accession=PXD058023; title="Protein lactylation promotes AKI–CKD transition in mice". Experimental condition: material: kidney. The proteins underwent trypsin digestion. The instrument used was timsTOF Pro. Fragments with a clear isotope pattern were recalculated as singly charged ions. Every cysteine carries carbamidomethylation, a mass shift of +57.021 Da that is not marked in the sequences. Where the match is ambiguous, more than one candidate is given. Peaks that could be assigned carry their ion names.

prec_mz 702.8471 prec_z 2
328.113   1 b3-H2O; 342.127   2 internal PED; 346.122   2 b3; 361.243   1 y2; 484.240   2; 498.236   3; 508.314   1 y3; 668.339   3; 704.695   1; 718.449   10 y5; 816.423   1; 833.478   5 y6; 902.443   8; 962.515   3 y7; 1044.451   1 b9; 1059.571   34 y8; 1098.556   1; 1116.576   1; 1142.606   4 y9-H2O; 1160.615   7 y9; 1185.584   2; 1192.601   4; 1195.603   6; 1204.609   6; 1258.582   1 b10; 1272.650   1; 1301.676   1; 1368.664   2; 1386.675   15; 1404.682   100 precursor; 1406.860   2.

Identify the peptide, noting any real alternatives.
* EDTPEDPLFK(+86.04)K (90%)